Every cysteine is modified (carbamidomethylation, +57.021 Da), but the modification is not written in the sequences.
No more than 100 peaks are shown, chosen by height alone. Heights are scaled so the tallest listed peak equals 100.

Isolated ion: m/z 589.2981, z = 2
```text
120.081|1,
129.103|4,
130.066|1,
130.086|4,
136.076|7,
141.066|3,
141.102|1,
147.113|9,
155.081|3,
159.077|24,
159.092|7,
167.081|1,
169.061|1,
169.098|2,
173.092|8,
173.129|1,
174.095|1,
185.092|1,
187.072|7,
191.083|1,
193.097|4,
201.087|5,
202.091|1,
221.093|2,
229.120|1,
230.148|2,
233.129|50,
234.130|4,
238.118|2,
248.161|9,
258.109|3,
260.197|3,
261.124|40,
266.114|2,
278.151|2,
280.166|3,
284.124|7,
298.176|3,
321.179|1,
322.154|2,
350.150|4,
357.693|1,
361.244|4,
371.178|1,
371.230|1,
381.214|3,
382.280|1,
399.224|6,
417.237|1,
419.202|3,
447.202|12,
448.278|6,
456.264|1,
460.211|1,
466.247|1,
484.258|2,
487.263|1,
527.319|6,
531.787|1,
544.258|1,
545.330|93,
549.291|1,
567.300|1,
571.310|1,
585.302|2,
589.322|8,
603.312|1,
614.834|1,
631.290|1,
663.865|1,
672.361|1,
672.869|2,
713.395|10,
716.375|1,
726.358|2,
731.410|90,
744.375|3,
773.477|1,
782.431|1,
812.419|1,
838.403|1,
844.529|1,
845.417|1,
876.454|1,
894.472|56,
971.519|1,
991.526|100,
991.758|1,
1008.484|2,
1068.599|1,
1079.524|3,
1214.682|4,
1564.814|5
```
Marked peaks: 991.53 is y8, 545.33 is y5, 731.41 is y6, 894.47 is y7, 233.13 is int(PY-CO), 261.12 is int(PY), 159.08 is a2, 447.20 is int(PYW), 713.40 is y6-H2O, 147.11 is y1, 248.16 is y2, 187.07 is b2, 159.09 is Imm-W, 284.12 is b3, 136.08 is Imm-Y, 527.32 is y5-H2O, 399.22 is int(PSLT), 448.28 is y4, 129.10 is y1-H2O, 361.24 is y3, 130.09 is y1-NH3, 234.13 is int(PY-CO) iso1, 350.15 is int(YW), 298.18 is int(PSL), 744.38 is int(PYWPSL), 280.17 is int(PSL-H2O), 322.15 is int(YW-CO), 266.11 is b3-H2O, 169.10 is int(AP), 484.26 is int(WPSL), 230.15 is y2-H2O, 631.29 is int(PYWPS), 357.69 is y6-NH3 2+, 141.10 is int(AP-CO), 487.26 is y8-H2O 2+, 876.45 is y7-H2O, 544.26 is int(PYWP), 185.09 is int(PS), 531.79 is y9 2+, 169.06 is b2-H2O, 167.08 is int(PS-H2O)
Peptide: DAPYWPSLTK 0.99
Modifications: none; Elemental formula: C56H80N12O16; Matched intensity: 86%; Cleavages seen: 9 of 9; Protein's organism: Trichoplusia ni; Precursor neutral mass: 1176.582 Da

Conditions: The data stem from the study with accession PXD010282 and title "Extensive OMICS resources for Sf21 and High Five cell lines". Organisms in this study: Spodoptera frugiperda and Trichoplusia ni. Experimental condition: strain: High Five; material: cells; extract: tryptic peptides, high pH reversed-phase prefractionated; method: MaxQuant Andromeda peak list, HCD FTMS. The peptides come from proteins digested with trypsin. Fragment peaks have been charge-reduced to 1+ wherever their charge could be determined.